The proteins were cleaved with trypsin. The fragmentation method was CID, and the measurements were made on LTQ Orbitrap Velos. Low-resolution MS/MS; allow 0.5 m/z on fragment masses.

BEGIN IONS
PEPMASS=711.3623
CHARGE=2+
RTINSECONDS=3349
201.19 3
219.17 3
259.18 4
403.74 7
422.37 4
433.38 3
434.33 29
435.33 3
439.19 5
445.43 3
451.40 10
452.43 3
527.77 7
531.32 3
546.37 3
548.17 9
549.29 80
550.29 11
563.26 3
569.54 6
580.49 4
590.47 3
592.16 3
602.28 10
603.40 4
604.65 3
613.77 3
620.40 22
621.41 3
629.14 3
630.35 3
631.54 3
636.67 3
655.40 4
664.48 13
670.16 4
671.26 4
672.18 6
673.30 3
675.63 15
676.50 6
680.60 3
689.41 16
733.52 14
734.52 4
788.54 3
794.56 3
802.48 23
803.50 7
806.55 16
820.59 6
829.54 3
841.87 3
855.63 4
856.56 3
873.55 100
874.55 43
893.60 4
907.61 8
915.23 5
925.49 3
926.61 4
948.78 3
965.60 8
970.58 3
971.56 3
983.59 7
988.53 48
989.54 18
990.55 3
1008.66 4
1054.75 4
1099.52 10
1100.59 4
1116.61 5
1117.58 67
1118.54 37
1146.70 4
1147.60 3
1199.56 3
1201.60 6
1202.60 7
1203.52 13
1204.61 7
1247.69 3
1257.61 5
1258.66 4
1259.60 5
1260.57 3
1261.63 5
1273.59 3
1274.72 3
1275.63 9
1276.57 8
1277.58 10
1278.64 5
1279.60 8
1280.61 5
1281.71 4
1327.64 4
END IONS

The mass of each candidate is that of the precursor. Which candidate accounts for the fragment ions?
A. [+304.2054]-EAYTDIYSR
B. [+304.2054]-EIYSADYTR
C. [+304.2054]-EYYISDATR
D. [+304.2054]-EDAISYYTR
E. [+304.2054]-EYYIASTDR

Answer: D ([+304.2054]-EDAISYYTR). Matching the b and y ions to the spectrum gives 3 for A, 6 for B, 6 for C, 14 for D and 5 for E.

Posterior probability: 99%
Matched peaks: y7 (873.55) | b2 (549.29) | y8 (988.53) | y7 isotope (874.55) | b1 (434.33) | y6 (802.48) | b3 (620.40) | y8 isotope (989.54) | y5 (689.41) | b4 (733.52) | b2 isotope (550.29) | y4 or b3-18 (602.28) | b6-18 (965.60) | b6 (983.59) | y6 isotope (803.50) | b5 (820.59) | b4 isotope (734.52) | y3-17 (422.37) | b7 (1146.70) | y2-17 (259.18) | b1 isotope (435.33) | b2-18 (531.32) | y8-17 (971.56) | b3 isotope (621.41) | b7 isotope (1147.60) | b8 (1247.69) | y8-18 (970.58)